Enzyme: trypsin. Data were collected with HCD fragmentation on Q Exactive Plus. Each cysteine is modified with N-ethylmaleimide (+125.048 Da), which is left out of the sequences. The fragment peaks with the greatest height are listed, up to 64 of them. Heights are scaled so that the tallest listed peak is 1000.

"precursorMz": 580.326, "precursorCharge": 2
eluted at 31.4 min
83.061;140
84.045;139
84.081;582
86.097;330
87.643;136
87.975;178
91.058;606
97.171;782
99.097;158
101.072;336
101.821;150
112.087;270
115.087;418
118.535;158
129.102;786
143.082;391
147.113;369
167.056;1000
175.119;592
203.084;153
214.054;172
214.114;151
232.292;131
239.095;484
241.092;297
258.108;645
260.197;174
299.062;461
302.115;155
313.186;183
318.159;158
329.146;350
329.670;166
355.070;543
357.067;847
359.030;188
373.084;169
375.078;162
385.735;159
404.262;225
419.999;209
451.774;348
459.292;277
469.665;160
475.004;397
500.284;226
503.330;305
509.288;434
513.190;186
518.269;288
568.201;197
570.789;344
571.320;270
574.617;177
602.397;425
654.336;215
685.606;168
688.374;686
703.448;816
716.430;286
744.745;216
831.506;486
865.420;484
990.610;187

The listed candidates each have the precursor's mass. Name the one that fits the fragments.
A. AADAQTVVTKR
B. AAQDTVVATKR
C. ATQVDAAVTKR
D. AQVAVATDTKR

(A)
Matched ions (b and y): 11 for A, 4 for B, 3 for C and 2 for D.

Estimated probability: 99%
Ion assignments:
703.448	y(6)
258.108	b(3)
175.119	y(1)
84.081	Imm-K-NH3
831.506	y(7)
509.288	y(9)^2
602.397	y(5)
115.087	a(2)
143.082	b(2)
329.146	b(4)
451.774	y(8)^2
101.072	Imm-Q
503.330	y(4)
112.087	Imm-R-NH3
571.320	parent-H2O^2
500.284	y(9)-H2O^2
404.262	y(3)
84.045	Imm-Q-NH3